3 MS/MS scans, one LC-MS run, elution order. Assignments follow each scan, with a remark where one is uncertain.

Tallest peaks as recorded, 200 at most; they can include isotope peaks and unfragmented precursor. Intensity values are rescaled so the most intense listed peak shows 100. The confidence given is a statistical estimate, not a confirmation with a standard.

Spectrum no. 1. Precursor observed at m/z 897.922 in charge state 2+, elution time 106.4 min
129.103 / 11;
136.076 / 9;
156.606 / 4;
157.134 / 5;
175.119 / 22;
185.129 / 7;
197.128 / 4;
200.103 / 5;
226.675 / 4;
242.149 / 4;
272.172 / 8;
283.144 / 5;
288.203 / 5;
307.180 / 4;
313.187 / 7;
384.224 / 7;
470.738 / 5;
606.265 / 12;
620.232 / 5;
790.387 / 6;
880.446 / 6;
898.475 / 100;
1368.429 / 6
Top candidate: AIQAVDIYEADGENMR - leaning
Precursor neutral mass: 1793.829 Da
Fragment annotation: immonium Y 136.076 | a2 157.134 | y1 175.119 | b2 185.129 | internal QA 200.103 | internal IQ 242.149 | b3 313.187 | b4 384.224 | y5 606.265

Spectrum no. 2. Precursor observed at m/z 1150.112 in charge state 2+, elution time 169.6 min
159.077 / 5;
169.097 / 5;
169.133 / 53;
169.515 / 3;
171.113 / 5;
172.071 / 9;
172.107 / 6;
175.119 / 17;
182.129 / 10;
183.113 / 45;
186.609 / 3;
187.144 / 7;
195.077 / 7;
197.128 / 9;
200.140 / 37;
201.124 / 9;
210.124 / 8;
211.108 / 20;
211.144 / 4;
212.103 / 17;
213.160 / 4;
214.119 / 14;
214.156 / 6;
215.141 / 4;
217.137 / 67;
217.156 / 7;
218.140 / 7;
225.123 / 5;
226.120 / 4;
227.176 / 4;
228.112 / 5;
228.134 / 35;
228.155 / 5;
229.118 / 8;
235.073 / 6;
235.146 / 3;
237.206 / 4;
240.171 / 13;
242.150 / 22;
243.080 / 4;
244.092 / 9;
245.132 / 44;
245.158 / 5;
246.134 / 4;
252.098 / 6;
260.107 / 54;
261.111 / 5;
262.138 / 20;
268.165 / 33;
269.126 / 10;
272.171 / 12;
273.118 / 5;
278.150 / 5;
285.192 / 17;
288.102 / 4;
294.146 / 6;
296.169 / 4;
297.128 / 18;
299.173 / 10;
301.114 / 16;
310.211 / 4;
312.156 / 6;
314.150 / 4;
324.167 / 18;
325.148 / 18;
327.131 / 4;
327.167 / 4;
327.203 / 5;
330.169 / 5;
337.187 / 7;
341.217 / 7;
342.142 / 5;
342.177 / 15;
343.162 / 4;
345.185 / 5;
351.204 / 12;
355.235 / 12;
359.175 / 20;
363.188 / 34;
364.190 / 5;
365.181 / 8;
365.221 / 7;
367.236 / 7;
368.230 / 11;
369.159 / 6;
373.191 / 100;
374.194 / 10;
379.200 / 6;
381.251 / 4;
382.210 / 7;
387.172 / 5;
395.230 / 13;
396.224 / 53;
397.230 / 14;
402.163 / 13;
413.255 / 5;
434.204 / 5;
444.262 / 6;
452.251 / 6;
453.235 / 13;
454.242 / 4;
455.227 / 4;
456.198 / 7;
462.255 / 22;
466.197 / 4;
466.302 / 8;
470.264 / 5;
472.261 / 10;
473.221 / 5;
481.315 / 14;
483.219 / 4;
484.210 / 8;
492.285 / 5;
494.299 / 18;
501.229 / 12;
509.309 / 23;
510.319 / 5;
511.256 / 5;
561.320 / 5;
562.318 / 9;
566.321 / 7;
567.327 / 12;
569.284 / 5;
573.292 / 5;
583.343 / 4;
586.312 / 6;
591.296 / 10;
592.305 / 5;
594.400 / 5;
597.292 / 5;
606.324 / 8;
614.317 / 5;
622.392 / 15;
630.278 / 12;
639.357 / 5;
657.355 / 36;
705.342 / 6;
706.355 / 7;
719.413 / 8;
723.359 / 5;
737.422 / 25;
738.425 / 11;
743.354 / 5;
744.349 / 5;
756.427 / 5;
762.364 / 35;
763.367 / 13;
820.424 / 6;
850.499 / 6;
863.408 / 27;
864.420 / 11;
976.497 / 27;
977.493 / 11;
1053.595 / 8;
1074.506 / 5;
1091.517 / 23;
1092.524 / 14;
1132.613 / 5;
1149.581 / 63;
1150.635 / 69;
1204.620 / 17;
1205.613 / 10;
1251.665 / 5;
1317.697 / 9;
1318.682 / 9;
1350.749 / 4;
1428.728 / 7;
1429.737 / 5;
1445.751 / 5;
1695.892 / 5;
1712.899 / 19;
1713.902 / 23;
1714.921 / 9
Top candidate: LMQVNPGLQLLDLTGNEVTDK isolated at M+1 - fairly confident
Monoisotopic mass: 2297.1937 Da; Protein: Flagellar associated protein (CHLRE_09g397993v5, A0A2K3DES5); Taxon: Chlamydomonas reinhardtii; Precursor neutral mass: 2298.209 Da (M+1 peak)
Fragment annotation: a2 217.137 | a2 isotope 218.140 | b2 245.132 | b2 isotope 246.134 | y2 262.138 | internal PGL 268.165 | internal NPG 269.126 | internal TGN 273.118 | internal GLQ 299.173 | internal GNE 301.114 | internal DLT-H2O 312.156 | internal DLT 330.169 | internal QVN 342.177 | internal NEV 343.162 | internal LQL 355.235 | internal MQV 359.175 | y3 363.188 | y3 isotope 364.190 | b3 373.191 | b3 isotope 374.194 | internal NPGL 382.210 | internal PGLQ 396.224 | internal PGLQ isotope 397.230 | internal TGNE 402.163 | a4 444.262 | b4-NH3 455.227 | y4 462.255 | internal QLLD 470.264 | b4 472.261 | internal MQVN 473.221 | internal PGLQL 509.309 | b5-NH3 569.284 | y5-H2O 573.292 | b5 586.312 | y5 591.296 | y5 isotope 592.305 | internal PGLQLL 622.392 | y6 705.342 | b7-NH3 723.359 | y7-H2O 744.349 | y7 762.364 | y7 isotope 763.367 | y8 863.408 | y9 976.497 | y9 isotope 977.493 | y10-NH3 1074.506 | y10 1091.517 | y10 isotope 1092.524 | y11 1204.620 | y11 isotope 1205.613 | y12 1317.697 | y13-NH3 1428.728 | y13-NH3 isotope 1429.737 | y13 1445.751 | y16-NH3 1695.892 | y16 1712.899 | y16 isotope 1713.902

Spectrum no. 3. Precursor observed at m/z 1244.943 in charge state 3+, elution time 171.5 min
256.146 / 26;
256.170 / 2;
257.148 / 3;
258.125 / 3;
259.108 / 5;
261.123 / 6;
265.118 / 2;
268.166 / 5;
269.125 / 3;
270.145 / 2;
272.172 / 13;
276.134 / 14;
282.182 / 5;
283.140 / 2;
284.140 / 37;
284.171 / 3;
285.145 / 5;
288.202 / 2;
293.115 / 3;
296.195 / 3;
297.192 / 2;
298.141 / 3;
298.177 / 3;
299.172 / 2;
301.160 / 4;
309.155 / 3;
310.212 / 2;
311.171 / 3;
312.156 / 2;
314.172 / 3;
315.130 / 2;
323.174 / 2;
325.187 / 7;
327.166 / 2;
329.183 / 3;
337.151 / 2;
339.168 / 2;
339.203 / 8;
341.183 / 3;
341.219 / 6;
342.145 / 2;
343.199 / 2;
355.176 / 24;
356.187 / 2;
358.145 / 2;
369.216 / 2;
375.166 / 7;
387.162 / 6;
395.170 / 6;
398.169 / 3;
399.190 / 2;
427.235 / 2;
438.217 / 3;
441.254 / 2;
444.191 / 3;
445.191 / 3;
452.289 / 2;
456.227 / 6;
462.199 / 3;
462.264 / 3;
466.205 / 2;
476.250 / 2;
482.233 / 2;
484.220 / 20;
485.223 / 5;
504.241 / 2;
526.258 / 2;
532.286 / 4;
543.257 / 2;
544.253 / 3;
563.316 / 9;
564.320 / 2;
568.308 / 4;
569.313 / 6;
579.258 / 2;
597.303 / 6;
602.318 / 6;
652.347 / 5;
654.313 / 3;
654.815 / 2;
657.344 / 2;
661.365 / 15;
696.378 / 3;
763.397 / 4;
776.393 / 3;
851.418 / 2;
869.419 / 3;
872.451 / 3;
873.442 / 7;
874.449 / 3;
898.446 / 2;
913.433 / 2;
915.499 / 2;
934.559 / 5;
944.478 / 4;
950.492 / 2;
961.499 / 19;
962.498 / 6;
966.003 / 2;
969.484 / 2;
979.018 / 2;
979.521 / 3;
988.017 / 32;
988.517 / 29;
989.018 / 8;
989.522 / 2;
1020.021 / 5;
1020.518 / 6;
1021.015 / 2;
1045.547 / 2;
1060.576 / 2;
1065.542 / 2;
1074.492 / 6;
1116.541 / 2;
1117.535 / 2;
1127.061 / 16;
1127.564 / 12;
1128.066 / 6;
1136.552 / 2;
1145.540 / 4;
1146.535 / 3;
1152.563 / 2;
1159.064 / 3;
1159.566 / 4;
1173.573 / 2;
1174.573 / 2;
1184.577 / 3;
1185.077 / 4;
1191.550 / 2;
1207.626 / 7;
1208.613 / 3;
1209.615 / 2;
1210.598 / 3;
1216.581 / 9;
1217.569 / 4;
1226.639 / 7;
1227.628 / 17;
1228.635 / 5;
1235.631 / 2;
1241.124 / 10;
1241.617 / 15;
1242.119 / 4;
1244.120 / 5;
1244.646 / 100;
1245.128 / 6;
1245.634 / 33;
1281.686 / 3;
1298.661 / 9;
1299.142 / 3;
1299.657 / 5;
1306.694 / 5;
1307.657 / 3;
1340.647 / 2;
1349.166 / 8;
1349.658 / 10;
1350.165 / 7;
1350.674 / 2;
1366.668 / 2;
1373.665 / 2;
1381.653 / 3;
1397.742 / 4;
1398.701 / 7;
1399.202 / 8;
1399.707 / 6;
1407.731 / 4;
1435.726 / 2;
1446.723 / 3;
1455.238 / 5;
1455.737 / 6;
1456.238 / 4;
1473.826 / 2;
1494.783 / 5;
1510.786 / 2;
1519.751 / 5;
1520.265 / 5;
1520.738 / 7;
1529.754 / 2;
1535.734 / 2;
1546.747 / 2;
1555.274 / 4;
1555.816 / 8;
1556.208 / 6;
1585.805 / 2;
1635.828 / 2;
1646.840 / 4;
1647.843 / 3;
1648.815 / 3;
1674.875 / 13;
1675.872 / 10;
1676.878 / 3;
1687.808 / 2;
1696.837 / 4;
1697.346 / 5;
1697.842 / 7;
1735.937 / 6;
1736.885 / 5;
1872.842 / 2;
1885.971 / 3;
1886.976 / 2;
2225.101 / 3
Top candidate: FQPWAELVTDIDYDGSRPM[+15.9949]STVFVPTAETSSLR isolated at M+1 - fairly confident
Monoisotopic mass: 3730.7825 Da; Precursor neutral mass: 3731.807 Da (M+1 peak)
Fragment annotation: b2-H2O 258.125 | b2-NH3 259.108 | internal PTA 270.145 | b2 276.134 | y2 288.202 | internal VPT 298.177 | internal GSR 301.160 | internal AEL 314.172 | b3-H2O 355.176 | internal VPTA 369.216 | internal PTAE 399.190 | internal TDID 445.191 | y4 462.264 | internal PWAE 484.220 | internal PWAE isotope 485.223 | y5 563.316 | y5 isotope 564.320 | internal PWAEL 597.303 | internal PWAELV 696.378 | y7 763.397 | y9-NH3 944.478 | y9 961.499 | y9 isotope 962.498 | y19-CH4SO^2+ 988.017 | y19-CH4SO^2+ isotope 988.517 | y19-CH4SO^2+ 2nd isotope 989.018 | y19-CH4SO^2+ 3rd isotope 989.522 | y19^2+ 1020.021 | y19^2+ isotope 1020.518 | y19^2+ 2nd isotope 1021.015 | y10 1060.576 | y21-CH4SO^2+ 1127.061 | y21-CH4SO^2+ isotope 1127.564 | y21-CH4SO^2+ 2nd isotope 1128.066 | y21^2+ 1159.064 | y21^2+ isotope 1159.566 | y22-CH4SO^2+ 1184.577 | y22-CH4SO^2+ isotope 1185.077 | y11 1207.626 | y22^2+ 1216.581 | y12 1306.694 | y13 1407.731 | y14 1494.783 | b27^2+ 1520.738 | y16-CH4SO 1674.875 | y16-CH4SO isotope 1675.872 | y16-CH4SO 2nd isotope 1676.878

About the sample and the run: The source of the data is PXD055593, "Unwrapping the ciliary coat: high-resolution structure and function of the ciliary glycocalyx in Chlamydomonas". In terms of species, the sample is from Chlamydomonas reinhardtii. Recorded for this sample: strain: M32; genotype: wild type; material: isolated cilia. Digested with trypsin. Fragmentation: HCD; instrument: Q Exactive HF.